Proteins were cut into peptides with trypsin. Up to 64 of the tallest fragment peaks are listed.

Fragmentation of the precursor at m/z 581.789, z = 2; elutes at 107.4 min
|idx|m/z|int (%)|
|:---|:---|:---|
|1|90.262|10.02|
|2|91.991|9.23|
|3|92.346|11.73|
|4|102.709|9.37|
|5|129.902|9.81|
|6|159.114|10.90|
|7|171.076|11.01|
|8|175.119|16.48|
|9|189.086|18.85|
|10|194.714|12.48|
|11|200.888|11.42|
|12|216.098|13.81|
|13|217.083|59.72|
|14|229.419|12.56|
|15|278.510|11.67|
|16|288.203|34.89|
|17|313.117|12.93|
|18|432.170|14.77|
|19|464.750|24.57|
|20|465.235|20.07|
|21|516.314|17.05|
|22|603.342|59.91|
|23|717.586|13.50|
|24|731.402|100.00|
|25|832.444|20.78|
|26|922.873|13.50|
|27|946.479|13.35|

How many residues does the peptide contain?
It has 10 residues.

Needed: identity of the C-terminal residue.
R (arginine).

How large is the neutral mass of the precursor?
With 1.00728 as the proton mass, (m/z − 1.00728) × 2 = 1161.563 Da.

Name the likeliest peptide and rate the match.
TDNTQSVEIR
Assignment confidence: 99%
Close rivals: nothing close

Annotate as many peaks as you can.
175.119 -> y1; 288.203 -> y2; 516.314 -> y4; 603.342 -> y5; 731.402 -> y6; 832.444 -> y7; 946.479 -> y8; 217.083 -> b2; 432.170 -> b4; 464.750 -> y8-H2O++; 465.235 -> y8-NH3++; 313.117 -> b3-H2O; 189.086 -> a2; 216.098 -> NT internal

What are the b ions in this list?
b2 and b4.

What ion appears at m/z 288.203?
Ion y2 is the peak at m/z 288.203: the last 2 residues (IR), charge 1+.